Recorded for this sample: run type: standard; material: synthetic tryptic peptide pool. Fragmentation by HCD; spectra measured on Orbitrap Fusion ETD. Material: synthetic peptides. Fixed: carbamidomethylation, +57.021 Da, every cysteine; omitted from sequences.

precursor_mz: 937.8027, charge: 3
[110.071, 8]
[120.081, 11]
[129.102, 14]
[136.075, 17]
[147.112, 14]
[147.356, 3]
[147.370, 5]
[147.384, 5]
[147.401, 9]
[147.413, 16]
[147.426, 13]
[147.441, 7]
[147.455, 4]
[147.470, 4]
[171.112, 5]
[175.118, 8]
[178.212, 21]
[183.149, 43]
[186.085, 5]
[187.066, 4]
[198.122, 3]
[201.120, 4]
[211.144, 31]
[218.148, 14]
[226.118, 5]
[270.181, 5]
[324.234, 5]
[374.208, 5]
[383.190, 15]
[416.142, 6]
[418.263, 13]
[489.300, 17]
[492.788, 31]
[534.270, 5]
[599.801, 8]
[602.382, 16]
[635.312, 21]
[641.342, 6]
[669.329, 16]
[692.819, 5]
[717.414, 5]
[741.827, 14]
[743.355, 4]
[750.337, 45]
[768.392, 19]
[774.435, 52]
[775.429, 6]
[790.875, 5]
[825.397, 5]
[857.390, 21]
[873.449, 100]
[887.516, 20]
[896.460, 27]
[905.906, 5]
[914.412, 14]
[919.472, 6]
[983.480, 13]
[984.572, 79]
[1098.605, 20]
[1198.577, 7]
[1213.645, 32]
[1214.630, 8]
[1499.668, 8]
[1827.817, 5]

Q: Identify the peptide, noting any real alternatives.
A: PLYTGHVQSTNADDVDNPLGDIASLAK
How sure: 0.99

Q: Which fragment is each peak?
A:
110.071 → imm. H
129.102 → y1-18
136.075 → imm. Y
147.112 → y1
171.112 → internal LG
183.149 → a2
186.085 → internal NA
187.066 → internal AD
201.120 → y2-17
211.144 → b2
218.148 → y2
374.208 → b3
383.190 → internal PLGD
416.142 → internal NADD
418.263 → y4
489.300 → y5
492.788 → y10^2+
534.270 → b10-17^2+
599.801 → b11^2+
602.382 → y6
635.312 → b12^2+
641.342 → a6
669.329 → b6
692.819 → b13^2+
717.414 → y7
741.827 → b14-17^2+
750.337 → b14^2+
768.392 → b7
774.435 → y8
775.429 → y8 M+1
790.875 → b15-18^2+
857.390 → b16^2+
887.516 → y9
896.460 → b8
905.906 → b17-17^2+
914.412 → b17^2+
983.480 → b9
984.572 → y10
1098.605 → y11
1198.577 → b11
1213.645 → y12
1214.630 → y12 M+1
1499.668 → b14
1827.817 → b17

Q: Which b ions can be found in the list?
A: b2, b3, b6, b7, b8, b9, b11, b12, b13, b14, b16 and b17.

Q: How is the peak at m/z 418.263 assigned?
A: m/z: 418.263 | Ion: y4 | Description: the last 4 residues (SLAK), charge 1+